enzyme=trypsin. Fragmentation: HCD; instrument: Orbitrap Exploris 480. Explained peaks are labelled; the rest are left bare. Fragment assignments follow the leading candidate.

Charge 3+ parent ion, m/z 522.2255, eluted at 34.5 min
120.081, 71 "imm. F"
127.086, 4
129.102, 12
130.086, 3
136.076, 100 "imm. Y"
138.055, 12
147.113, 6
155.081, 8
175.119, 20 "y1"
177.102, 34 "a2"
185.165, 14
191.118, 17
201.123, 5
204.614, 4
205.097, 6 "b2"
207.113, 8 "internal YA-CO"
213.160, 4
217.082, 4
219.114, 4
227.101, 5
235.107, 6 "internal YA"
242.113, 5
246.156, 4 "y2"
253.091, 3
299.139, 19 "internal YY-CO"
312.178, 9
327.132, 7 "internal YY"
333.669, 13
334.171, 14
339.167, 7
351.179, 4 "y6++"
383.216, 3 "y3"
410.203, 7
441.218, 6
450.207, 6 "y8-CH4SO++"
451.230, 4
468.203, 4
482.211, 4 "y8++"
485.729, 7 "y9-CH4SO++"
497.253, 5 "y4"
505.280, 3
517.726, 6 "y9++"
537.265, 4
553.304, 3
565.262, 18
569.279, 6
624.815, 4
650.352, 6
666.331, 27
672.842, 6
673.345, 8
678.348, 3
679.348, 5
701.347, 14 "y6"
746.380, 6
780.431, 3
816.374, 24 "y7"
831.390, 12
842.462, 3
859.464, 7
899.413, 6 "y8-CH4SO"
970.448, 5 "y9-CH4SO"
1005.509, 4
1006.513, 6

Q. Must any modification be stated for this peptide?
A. Yep: oxidation on M6.

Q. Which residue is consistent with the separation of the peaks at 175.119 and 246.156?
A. The interval measures 71.037 and matches alanine (A), residue mass 71.037.

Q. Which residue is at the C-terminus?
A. R (arginine).

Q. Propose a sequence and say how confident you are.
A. GFYYAM(ox)DGFNHAR
Probability: 0.99
Further peaks fit a co-eluting peptide: AFPPGSPEIPQEHR (3+, m/z 521.26): b2 219.11, y2 312.18, y3 441.22, y4 569.28, y5 666.33, y8 1005.51